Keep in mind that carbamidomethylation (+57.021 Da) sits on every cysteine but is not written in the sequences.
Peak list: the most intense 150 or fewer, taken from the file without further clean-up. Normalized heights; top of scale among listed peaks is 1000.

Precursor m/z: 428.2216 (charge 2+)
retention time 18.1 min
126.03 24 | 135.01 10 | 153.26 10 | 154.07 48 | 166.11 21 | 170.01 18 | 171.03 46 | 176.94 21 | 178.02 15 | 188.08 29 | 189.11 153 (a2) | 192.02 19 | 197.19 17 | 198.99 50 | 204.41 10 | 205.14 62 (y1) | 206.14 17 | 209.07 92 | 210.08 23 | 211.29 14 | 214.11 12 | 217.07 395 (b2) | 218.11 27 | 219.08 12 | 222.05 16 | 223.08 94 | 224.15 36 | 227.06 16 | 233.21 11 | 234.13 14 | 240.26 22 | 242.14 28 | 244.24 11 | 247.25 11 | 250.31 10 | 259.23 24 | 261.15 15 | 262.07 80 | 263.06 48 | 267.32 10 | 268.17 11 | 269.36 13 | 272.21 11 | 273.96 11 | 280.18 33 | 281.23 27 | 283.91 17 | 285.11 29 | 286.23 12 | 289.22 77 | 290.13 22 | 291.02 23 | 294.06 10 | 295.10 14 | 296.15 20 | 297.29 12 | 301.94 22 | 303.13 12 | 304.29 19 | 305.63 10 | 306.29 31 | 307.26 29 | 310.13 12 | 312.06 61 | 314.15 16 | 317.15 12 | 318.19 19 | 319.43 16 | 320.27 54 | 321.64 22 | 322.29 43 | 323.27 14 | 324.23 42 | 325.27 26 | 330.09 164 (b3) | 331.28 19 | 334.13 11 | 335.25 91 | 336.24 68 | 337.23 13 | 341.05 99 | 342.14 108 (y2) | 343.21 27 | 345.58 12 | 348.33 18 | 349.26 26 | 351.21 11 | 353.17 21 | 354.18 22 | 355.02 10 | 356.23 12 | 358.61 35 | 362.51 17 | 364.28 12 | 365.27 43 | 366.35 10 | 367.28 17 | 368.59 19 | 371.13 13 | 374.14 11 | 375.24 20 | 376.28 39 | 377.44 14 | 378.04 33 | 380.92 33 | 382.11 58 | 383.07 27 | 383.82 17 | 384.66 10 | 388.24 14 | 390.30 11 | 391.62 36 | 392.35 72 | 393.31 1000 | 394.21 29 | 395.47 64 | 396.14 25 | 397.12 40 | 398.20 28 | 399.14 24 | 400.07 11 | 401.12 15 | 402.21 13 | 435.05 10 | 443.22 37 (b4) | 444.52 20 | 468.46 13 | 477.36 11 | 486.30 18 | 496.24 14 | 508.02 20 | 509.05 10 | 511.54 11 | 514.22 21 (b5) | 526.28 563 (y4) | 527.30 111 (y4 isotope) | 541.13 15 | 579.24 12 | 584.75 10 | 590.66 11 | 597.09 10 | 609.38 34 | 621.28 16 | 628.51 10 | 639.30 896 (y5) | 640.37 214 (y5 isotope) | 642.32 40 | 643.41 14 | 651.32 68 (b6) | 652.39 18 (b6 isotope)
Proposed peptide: SEILAHW
Confidence: 0.95
Chemical formula: C40H58N10O11 | Calculated monoisotopic mass: 854.4287 Da | Precursor mass error: -0.0 ppm | Cleavages seen: 5 of 6

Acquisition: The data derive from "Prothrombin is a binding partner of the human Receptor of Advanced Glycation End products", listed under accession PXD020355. The biological source of the sample is Homo sapiens. The study searched for new binding partners of the receptor for advanced glycation end products (RAGE) in human plasma. It used pull-down assays with the RAGE ectodomain, separated the bound proteins by SDS-PAGE, and identified excised gel bands by LC-MS/MS. Each run is one gel spot or band from a pull-down experiment. Recorded for this sample: material: plasma; extract: pull-down eluate, SDS-PAGE gel band, trypsin and chymotrypsin in-gel digest; fraction: gel spot 27. Protease: trypsin. The instrument in this experiment was LTQ Orbitrap; ions were fragmented by CID. Fragment m/z values are accurate only to about 0.5.